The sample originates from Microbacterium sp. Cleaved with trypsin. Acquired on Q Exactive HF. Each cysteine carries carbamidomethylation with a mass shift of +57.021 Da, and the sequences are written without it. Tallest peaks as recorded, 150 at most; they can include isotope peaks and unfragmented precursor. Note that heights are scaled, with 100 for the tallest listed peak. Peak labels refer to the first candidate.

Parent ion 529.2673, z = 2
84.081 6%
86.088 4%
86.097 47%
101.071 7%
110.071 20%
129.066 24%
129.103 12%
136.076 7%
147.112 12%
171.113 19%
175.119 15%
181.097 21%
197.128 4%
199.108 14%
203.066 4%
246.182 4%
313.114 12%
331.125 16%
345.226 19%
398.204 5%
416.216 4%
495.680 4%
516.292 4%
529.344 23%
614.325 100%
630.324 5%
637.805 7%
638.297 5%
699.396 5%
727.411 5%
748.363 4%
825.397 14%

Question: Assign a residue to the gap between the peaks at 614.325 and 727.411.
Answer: With a residue mass of 113.084, leucine or isoleucine (L/I) matches the gap of 113.086.

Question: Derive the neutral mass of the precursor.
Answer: 1056.520 Da, from (m/z − 1.00728) × 2.

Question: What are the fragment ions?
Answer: 175.119 y1 | 345.226 y3 | 614.325 y6 | 727.411 y7 | 129.066 b2 | 331.125 b4 | 313.114 b4-H2O | 101.071 a2 | 171.113 internal-GI | 203.066 internal-SD | 86.097 immonium L/I

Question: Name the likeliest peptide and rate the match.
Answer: GASDIPGDGIR, 99%

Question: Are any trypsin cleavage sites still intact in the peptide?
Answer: None were missed.